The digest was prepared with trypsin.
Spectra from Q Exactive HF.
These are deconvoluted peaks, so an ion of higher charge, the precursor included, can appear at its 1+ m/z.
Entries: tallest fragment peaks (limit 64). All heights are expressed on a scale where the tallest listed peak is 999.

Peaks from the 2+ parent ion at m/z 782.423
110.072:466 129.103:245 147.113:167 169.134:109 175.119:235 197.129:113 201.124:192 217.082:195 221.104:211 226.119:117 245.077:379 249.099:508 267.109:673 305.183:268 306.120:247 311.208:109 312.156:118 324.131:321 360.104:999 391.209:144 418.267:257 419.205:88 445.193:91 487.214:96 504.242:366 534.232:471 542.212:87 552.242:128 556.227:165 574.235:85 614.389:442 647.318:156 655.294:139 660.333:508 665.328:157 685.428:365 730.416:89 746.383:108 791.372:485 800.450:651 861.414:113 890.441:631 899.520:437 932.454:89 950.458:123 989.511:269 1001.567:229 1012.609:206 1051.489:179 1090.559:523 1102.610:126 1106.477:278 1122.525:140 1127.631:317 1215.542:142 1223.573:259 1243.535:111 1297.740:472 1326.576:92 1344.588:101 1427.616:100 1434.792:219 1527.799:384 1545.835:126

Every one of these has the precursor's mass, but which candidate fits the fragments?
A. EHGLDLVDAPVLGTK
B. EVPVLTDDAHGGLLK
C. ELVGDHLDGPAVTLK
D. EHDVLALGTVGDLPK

EHGLDLVDAPVLGTK, option A. Matched b and y ions by option: 16 for A, 2 for B, 4 for C and 6 for D.

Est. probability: 99%
Peaks accounted for: 110.07 is Imm-H, 129.10 is y1-H2O, 147.11 is y1, 169.13 is int. PV-CO, 197.13 is int. PV, 249.10 is b2-H2O, 267.11 is b2, 305.18 is y3, 306.12 is b3-H2O, 324.13 is b3, 418.27 is y4, 419.21 is b4-H2O, 534.23 is b5-H2O, 552.24 is b5, 614.39 is y6, 647.32 is b6-H2O, 665.33 is b6, 685.43 is y7, 746.38 is b7-H2O, 800.45 is y8, 861.41 is b8-H2O, 899.52 is y9, 932.45 is b9-H2O, 950.46 is b9, 1012.61 is y10, 1127.63 is y11, 1297.74 is y13, 1434.79 is y14